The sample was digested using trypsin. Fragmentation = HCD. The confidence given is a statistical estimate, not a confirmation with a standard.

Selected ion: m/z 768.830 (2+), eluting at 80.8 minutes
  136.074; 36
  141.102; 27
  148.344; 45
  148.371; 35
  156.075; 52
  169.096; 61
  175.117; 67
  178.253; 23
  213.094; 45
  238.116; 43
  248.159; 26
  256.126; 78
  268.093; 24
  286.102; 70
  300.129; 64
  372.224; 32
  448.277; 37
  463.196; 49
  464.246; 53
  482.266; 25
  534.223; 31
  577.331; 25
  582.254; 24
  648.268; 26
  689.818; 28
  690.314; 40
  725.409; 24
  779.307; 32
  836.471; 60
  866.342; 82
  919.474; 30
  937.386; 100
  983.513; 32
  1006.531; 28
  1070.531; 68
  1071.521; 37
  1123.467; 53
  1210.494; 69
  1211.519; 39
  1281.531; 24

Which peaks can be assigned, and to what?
{"imm(Y)": 136.07, "internal PA-CO": 141.10, "y1+": 156.08, "internal PA": 169.10, "y2+": 213.09, "b3-H2O+": 238.12, "b3+": 256.13, "y3+": 300.13, "y4+": 463.20, "y5+": 534.22, "y6+": 648.27, "y7+": 779.31, "y8+": 866.34, "y9+": 937.39, "y10+": 1123.47, "y11+": 1210.49, "y12+": 1281.53}

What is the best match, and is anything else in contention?
- GTPASWASMNAYSGH, firm, 99%

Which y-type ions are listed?
y1, y2, y3, y4, y5, y6, y7, y8, y9, y10, y11 and y12.

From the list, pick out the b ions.
b3.

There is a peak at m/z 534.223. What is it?
m/z 534.223: y5+, the last 5 residues (AYSGH), charge 1+.

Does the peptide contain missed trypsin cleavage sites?
Zero.